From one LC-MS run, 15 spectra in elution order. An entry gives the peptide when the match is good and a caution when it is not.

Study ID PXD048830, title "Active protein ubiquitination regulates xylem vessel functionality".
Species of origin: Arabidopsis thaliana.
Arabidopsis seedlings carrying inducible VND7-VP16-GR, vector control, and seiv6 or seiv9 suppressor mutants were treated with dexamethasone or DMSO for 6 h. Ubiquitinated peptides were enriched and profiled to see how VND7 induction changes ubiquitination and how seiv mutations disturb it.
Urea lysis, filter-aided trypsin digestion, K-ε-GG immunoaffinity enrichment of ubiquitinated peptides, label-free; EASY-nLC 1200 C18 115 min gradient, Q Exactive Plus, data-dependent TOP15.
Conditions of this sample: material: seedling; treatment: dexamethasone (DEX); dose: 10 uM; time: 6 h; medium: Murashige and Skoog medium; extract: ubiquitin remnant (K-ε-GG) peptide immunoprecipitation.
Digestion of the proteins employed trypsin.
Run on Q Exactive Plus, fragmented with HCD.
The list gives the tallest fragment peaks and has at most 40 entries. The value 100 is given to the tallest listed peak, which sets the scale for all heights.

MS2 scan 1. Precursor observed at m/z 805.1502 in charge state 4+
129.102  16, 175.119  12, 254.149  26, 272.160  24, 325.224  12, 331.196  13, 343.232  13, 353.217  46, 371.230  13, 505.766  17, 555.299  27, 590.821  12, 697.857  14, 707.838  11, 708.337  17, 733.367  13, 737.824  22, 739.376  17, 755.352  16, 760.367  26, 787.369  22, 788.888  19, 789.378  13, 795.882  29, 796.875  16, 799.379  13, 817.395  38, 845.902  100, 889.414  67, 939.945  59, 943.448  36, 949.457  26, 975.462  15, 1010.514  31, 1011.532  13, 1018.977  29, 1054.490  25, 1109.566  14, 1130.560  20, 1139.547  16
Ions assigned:
y18++ 845.90
y19++ 889.41
y20++ 939.95
b4-H2O 353.22
y17++ 817.40
b13 1010.51
y22++ 1018.98
y15++ 760.37
b3-H2O 254.15
y33+++ 949.46
y23++ 1054.49
b3 272.16
y25-H2O++ 1130.56
y16++ 788.89
y25++ 1139.55
y21++ 975.46
a4 343.23
b4 371.23
Putative IDs:
1. LASVPSGGGGGVAVASATSGGGGGGGASAAESKKEEK(+114.04) selected as M+1 40%
2. LASVPSGGGGGVAVASATSGGGGGGGASAAESK(+114.04)KEEK selected as M+1 25%
3. LASVPSGGGGGVAVASATSGGGGGGGASAAESKK(+114.04)EEK selected as M+1 25%
Too few site-determining ions to place the modification firmly.
Protein: Large ribosomal subunit protein P2y (RPP2B, Q9SLF7) | Position in protein: 62-98 | Protein's organism: Arabidopsis thaliana | Precursor neutral mass: 3216.572 Da (M+1 peak)

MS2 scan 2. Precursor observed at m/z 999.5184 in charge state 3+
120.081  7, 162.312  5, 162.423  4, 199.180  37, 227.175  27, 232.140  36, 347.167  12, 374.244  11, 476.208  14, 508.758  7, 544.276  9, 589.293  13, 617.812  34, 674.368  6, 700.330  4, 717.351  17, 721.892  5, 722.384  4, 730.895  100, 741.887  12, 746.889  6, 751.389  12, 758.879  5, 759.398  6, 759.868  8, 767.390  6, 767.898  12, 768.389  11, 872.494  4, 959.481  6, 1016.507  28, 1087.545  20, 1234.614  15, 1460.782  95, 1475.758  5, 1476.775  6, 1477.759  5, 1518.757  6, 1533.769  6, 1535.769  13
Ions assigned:
y12++ 730.90
y12 1460.78
int. LI-CO 199.18
y2 232.14
y10++ 617.81
y8 1016.51
int. LI 227.18
y9 1087.55
y6 717.35
y10 1234.61
y4 476.21
y5 589.29
y3 347.17
b7-NH3 M+1 768.39
int. LIF 374.24
y9++ 544.28
b13-NH3++ 759.87
imm F 120.08
y8++ 508.76
b7-NH3 767.39
y7 959.48
y12-H2O++ 721.89
y6-NH3 700.33
y12-NH3++ 722.38
Putative IDs:
1. IQDKEGIPPDQQWLIFAGK(+114.04)QLEDGR selected as M+1 90%
Bond coverage: 10 of 24 | Protein: Ubiquitin (UBQ11, O49977) | Position in protein: 106-130 | Protein's organism: Arabidopsis thaliana | Precursor neutral mass: 2995.533 Da (M+1 peak) | Residues whose order the peaks leave open: I1-W13, G24-R25

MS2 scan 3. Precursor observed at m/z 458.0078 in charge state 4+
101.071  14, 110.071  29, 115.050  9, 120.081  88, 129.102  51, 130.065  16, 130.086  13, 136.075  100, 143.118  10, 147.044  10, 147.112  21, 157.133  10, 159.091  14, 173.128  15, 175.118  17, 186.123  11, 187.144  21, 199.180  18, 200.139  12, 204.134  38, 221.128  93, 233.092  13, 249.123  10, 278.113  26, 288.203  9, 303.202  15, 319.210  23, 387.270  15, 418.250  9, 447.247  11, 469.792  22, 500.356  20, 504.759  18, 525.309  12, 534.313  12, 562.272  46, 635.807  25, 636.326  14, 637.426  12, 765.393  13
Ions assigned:
imm Y 136.08
imm H 110.07
y5++ 319.21
y8++ 469.79
y4 500.36
y1 175.12
y3 387.27
imm Q 101.07
y9-H2O++ 525.31
y9++ 534.31
y2 288.20
Putative IDs:
1. YDIQK(+114.04)ESTLHLVLR 90%
Error: +9.7 ppm | Bond coverage: 7 of 13 | Precursor neutral mass: 1828.002 Da | Residues whose order the peaks leave open: Y1-K5, S7-L9

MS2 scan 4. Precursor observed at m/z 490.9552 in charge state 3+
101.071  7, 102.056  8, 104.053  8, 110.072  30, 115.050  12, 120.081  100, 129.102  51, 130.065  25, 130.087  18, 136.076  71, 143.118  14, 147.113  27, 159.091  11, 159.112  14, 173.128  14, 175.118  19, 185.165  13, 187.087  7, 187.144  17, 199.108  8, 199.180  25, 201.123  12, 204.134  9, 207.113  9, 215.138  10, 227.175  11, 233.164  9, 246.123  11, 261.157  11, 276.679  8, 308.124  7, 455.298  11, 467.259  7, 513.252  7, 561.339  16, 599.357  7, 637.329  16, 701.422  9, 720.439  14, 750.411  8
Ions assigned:
imm F 120.08
y1-H2O 129.10
y1 147.11
y1-NH3 130.09
y5 637.33
b6 720.44
b3 455.30
y6 750.41
b4++ 276.68
imm Q 101.07
Putative IDs:
1. LK(+114.04)VPPALNQFTK selected as M+1 80%
Precursor neutral mass: 1469.844 Da (M+1 peak)

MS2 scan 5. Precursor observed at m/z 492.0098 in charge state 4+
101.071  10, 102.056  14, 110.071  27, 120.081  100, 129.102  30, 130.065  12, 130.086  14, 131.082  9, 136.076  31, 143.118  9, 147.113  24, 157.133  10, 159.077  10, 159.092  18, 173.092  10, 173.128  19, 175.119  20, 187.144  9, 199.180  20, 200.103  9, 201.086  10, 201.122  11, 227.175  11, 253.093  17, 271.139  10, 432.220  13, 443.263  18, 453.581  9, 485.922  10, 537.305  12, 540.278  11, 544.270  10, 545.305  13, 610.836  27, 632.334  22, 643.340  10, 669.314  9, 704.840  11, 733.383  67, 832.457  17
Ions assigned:
imm F 120.08
y1-H2O 129.10
y1 147.11
imm W 159.09
b3 443.26
imm E 102.06
y1-NH3 130.09
y12++ 704.84
y9++ 540.28
y2-NH3 201.12
y11++ 669.31
Putative IDs:
1. SK(+114.04)ILAEEFGWDKDLAK selected as M+1 85%
Bond coverage: 5 of 15 | Precursor neutral mass: 1964.010 Da (M+1 peak) | Residues whose order the peaks leave open: S1-I3, F8-A15

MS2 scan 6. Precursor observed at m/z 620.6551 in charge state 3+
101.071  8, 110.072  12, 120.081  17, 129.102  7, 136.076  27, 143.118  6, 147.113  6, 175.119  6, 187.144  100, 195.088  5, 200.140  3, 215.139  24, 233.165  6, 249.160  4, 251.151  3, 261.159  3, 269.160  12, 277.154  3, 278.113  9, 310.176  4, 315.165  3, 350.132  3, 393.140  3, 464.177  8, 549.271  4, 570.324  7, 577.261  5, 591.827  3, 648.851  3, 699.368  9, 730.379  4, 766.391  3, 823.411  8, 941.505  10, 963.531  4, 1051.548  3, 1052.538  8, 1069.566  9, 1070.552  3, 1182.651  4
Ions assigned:
a2 187.14
imm Y 136.08
b2 215.14
imm H 110.07
y2 269.16
y7 941.51
y6 699.37
y8 1069.57
int. YN 278.11
int. ADYN 464.18
imm Q 101.07
y13++ 823.41
y8-NH3 1052.54
y5 570.32
y9 1182.65
y11++ 730.38
int. DYN 393.14
y8-H2O 1051.55
int. ADY 350.13
y2-H2O 251.15
y10++ 648.85
y9++ 591.83
Putative IDs:
1. TLADYNIQK(+114.04)ESTLHL 99%
Error: +0.5 ppm | Bond coverage: 9 of 14 | Precursor neutral mass: 1858.943 Da | Residues whose order the peaks leave open: T1-L2, A3-D4, S11-L13, H14-L15

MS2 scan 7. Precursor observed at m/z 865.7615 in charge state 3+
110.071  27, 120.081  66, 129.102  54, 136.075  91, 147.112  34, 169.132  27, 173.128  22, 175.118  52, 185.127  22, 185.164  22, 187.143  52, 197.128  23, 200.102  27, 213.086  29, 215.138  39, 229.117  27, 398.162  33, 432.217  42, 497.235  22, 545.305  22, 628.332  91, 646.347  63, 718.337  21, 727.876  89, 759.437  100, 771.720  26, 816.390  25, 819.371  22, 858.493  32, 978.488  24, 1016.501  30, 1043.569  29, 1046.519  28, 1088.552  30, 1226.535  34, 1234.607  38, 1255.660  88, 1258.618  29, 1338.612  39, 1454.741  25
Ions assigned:
y7 759.44
imm Y 136.08
y12++ 628.33
y12 1255.66
y6 646.35
y1 175.12
int. IT-CO 187.14
y4 432.22
int. IT 215.14
b11 1338.61
int. PDGQ 398.16
y8 858.49
int. PD 213.09
y10 1043.57
int. VE 229.12
int. IT-H2O 197.13
b7 819.37
int. PDGQV 497.24
y5 545.31
b12++ 718.34
Putative IDs:
1. SSSSVEK(+114.04)NYELPDGQVITIGAER selected as M+2 80%
2. SSSSVEK(+114.04)N(+0.98)YELPDGQVITIGAER selected as M+1 10%
Deamidation and a 13C precursor both add about 1 Da.
Protein: Actin-7 (ACT7, P53492) | Position in protein: 234-256 | Protein's organism: Arabidopsis thaliana | Precursor neutral mass: 2594.263 Da (M+2 peak)

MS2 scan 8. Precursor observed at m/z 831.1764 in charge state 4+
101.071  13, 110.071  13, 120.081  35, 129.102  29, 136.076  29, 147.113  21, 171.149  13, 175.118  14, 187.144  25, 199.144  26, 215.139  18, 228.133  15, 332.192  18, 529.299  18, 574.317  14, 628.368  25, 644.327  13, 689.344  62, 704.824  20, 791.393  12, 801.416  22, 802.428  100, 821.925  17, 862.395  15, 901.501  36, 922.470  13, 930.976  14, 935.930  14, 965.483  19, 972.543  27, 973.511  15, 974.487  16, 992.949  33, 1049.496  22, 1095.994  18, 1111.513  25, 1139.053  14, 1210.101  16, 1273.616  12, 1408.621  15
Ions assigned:
y7 802.43
y6 689.34
y8 901.50
y1-H2O 129.10
y9 972.54
int. TI-CO 187.14
b6 628.37
b14++ 801.42
y1 147.11
b18-H2O++ 965.48
y3 332.19
b5 529.30
int. TI 215.14
b23++ 1210.10
b18++ 974.49
int. LN 228.13
b21++ 1139.05
b17++ 930.98
y5 574.32
b17-NH3++ 922.47
y12 1273.62
Putative IDs:
1. KDATIVTDEK(+114.04)ATTLSTASVDDAAVIDELNAK selected as M+2 90%
Bond coverage: 14 of 30 | Precursor neutral mass: 3320.676 Da (M+2 peak) | Residues whose order the peaks leave open: K1-I5, T7-L14, S15-A17, E27-L28, N29-A30

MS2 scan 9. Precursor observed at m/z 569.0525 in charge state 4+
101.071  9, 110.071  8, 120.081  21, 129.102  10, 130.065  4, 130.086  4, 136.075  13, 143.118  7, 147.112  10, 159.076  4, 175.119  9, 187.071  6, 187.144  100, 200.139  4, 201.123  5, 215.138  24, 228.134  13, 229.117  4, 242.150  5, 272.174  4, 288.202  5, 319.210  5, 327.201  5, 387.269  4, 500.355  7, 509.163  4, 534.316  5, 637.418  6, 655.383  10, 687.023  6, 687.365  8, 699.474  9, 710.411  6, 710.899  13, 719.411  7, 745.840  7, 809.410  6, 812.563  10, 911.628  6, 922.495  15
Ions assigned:
a2 187.14
b2 215.14
imm Y 136.08
int. NI 228.13
y11-NH3++ 710.90
y10++ 655.38
imm Q 101.07
y1 175.12
imm H 110.07
y4 500.36
y11++ 719.41
y11-H2O++ 710.41
y5 637.42
int. LD-CO 201.12
y2 288.20
y5++ 319.21
int. IQ 242.15
y9++ 534.32
y3 387.27
int. LD 229.12
int. NI-CO 200.14
Putative IDs:
1. TLDDYNIQK(+114.04)ESTLHLVLR selected as M+1 75%
2. TLDDYN(+0.98)IQK(+114.04)ESTLHLVLR 20%
Deamidation and a 13C precursor both add about 1 Da.
Protein: Ubiquitin-like domain-containing protein (AXX17_At1g58970, A0A178W444) | Position in protein: 131-148 | Protein's organism: Arabidopsis thaliana | Precursor neutral mass: 2272.181 Da (M+1 peak)

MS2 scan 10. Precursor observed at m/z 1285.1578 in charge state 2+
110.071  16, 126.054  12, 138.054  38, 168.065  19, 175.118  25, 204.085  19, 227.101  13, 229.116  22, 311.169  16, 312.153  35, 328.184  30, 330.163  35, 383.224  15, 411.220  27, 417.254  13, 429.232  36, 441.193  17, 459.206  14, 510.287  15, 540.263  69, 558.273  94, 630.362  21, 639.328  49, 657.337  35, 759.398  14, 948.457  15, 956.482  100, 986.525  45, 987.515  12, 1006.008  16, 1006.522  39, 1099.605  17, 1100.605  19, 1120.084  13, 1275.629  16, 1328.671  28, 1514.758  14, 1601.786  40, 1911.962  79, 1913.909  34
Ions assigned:
y16++ 956.48
b5 558.27
y16 1911.96
b5-H2O 540.26
b6-H2O 639.33
y8 986.53
y13 1601.79
b4 429.23
b6 657.34
b3-H2O 312.15
b3 330.16
int. VVE 328.18
y11 1328.67
b4-H2O 411.22
y1 175.12
int. VE 229.12
y4 630.36
y9 M+1 1100.61
y9 1099.61
int. VPN 311.17
p-H2O++ 1275.63
y17++ 1006.01
y5 759.40
y12 1514.76
y2 417.25
y19++ 1120.08
Putative IDs:
1. ETVVEVPNVSWNDIGGLENVK(+114.04)R selected as M+1 99%
Bond coverage: 13 of 21 | Precursor neutral mass: 2568.301 Da (M+1 peak) | Residues whose order the peaks leave open: E1-V3, P7-V9, N12-D13, G15-L17, N19-V20

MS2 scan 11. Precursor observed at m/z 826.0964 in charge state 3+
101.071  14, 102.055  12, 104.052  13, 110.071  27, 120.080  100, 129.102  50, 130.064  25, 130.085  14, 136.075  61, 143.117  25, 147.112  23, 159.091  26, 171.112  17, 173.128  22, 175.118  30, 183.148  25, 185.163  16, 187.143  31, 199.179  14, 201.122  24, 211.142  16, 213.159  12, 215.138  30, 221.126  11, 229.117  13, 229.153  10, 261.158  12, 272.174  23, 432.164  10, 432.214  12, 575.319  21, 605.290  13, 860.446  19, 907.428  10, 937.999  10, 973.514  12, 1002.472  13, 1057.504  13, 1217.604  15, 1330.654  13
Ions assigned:
imm F 120.08
y1 175.12
a2 143.12
y4 575.32
y7 860.45
b2 171.11
y10 1217.60
imm E 102.06
Putative IDs:
1. VADDLSPSIVFIDEIDAVGTK(+114.04)R selected as M+2 60%
Precursor neutral mass: 2475.267 Da (M+2 peak)

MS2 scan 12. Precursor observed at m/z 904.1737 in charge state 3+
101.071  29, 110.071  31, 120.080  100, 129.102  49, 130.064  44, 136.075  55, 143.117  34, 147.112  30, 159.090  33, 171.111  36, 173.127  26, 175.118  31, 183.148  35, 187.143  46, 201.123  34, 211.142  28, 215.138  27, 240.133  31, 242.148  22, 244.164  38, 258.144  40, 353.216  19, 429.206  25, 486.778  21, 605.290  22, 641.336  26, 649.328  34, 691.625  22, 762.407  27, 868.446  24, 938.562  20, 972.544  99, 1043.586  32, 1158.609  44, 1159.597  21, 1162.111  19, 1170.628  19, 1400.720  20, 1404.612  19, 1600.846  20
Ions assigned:
imm F 120.08
y9 972.54
y1-H2O 129.10
y11 1158.61
b3 258.14
y2 244.16
b2 171.11
int. PI-CO 183.15
int. SI 201.12
y6 649.33
a2 143.12
y10 1043.59
b3-H2O 240.13
y1 147.11
imm Q 101.07
int. PI 211.14
y7 762.41
int. SI-CO 173.13
int. K(+114.04)DA 429.21
int. IQ 242.15
y9++ 486.78
y12 1400.72
y14 1600.85
b4-H2O 353.22
Putative IDs:
1. VASIQNQLAALSLK(+114.04)DAPIIGSFNPK selected as M+1 85%
Bond coverage: 11 of 24 | Precursor neutral mass: 2709.499 Da (M+1 peak) | Residues whose order the peaks leave open: V1-A2, I4-L11, S12-L13, P17-I18, G20-N23

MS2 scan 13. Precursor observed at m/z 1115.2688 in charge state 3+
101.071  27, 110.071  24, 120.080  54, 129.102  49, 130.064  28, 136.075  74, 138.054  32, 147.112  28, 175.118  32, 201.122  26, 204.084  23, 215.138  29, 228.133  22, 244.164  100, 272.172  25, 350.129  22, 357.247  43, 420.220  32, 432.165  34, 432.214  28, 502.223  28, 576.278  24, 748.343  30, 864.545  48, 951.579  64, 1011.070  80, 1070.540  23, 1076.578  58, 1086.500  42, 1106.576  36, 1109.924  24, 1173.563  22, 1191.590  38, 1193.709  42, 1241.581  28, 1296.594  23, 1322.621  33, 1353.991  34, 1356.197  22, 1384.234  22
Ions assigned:
y2 244.16
y17++ 1011.07
imm Y 136.08
y9 951.58
y18++ 1076.58
imm F 120.08
a2 129.10
y8 864.55
y3 357.25
y10 1193.71
b13 1191.59
b14 1322.62
int. TL 215.14
y1 147.11
imm Q 101.07
b6 576.28
y25++ 1384.23
b13-H2O 1173.56
Putative IDs:
1. VGYGAQGSGSTLIMPFLDNQLK(+114.04)SPSPLLLPK selected as M+1 90%
Bond coverage: 9 of 30 | Protein: Proteasome subunit beta type-1 (PBF1, P42742) | Position in protein: 139-169 | Protein's organism: Arabidopsis thaliana | Precursor neutral mass: 3342.785 Da (M+1 peak) | Residues whose order the peaks leave open: V1-Q6, G7-I13, P15-L21, P24-L28

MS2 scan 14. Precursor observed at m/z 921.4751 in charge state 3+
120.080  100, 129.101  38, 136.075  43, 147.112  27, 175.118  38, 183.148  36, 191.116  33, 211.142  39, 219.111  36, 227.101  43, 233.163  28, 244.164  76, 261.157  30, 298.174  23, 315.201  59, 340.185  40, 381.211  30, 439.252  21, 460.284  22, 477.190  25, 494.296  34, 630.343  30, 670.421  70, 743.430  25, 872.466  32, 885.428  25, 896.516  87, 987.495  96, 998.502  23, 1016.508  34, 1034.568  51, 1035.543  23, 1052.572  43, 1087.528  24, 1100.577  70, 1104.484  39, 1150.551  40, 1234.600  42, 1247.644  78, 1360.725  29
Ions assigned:
imm F 120.08
y9 987.50
y11 1247.64
y2 244.16
y10 1100.58
y3 315.20
b9 1104.48
y1-H2O 129.10
b2 219.11
a2 191.12
y8 872.47
int. IF 261.16
y6 630.34
y12 1360.73
int. IF-CO 233.16
y1 147.11
b4 477.19
y7 743.43
y3-NH3 298.17
Putative IDs:
1. AFEEAEK(+114.04)NAPSIIFIDEIDSIAPK selected as M+1 99%
Bond coverage: 13 of 23 | Precursor neutral mass: 2761.403 Da (M+1 peak) | Residues whose order the peaks leave open: A1-F2, A5-A9, P10-I12, D19-I21

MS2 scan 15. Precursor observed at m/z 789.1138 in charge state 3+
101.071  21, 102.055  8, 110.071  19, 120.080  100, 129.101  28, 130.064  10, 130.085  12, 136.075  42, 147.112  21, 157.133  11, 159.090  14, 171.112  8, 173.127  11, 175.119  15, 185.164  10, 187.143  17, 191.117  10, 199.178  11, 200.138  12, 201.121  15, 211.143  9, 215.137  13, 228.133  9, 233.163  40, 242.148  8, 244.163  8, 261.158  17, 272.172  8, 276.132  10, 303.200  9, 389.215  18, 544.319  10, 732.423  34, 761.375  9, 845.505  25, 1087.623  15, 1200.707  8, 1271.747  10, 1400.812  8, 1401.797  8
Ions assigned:
imm F 120.08
imm Y 136.08
a2 233.16
y8 732.42
y1-H2O 129.10
y9 845.51
imm Q 101.07
y1 147.11
b3 389.22
b2 261.16
y10 1087.62
int. QV-CO 200.14
y1-NH3 130.09
int. FQ 276.13
y12 1271.75
y10++ 544.32
int. QV 228.13
y3 303.20
y5++ 244.16
int. AIG 242.15
imm E 102.06
int. LG 171.11
y11 1200.71
y13 1400.81
Putative IDs:
1. LFQVEYAIEAIK(+114.04)LGSTAIGVK selected as M+1 99%
Bond coverage: 11 of 20 | Precursor neutral mass: 2364.320 Da (M+1 peak) | Residues whose order the peaks leave open: L1-F2, V4-I8, G14-T16, A17-I18, G19-V20